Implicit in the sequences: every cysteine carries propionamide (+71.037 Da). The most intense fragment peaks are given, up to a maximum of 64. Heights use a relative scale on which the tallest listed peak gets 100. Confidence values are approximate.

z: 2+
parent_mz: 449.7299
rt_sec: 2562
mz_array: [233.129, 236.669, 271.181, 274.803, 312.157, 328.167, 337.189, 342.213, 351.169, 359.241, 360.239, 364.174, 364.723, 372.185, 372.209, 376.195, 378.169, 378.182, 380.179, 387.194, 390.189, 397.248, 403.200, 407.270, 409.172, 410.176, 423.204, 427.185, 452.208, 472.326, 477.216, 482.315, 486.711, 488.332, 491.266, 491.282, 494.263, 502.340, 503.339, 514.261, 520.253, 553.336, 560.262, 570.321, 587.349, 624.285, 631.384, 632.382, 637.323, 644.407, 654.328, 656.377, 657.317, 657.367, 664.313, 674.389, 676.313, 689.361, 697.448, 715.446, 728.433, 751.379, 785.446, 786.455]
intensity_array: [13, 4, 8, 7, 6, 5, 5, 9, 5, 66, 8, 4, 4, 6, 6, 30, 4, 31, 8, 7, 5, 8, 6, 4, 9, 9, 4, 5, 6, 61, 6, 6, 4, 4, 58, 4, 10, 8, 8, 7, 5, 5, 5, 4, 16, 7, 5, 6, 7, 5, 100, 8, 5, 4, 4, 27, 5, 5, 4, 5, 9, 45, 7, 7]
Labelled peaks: 376.195 (y6++), 378.182 (y3+), 491.266 (y4+), 654.328 (y5+), 751.379 (y6+)
Putative peptide: FPYLCGK
Probability correct: 99%
Modifications: only the fixed ones | Chemical formula: C43H63N9O10S | Precursor mass error: +3.8 ppm | Explained intensity: 34% | Backbone bonds with an ion: 4 of 6 | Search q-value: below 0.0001 | Protein's organism: Homo sapiens

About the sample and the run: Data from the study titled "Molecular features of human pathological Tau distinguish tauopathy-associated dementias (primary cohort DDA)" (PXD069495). Origin (species): Homo sapiens. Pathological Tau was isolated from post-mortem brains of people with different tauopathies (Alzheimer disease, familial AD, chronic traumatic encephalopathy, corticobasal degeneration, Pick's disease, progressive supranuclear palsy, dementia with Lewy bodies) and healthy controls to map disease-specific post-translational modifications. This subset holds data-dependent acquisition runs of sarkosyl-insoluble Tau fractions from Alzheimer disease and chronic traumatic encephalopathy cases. Sample details: material: cerebral cortex; clinical group: chronic traumatic encephalopathy; extract: sarkosyl-insoluble fraction. The peptides result from digestion with trypsin. MS instrument: timsTOF Pro.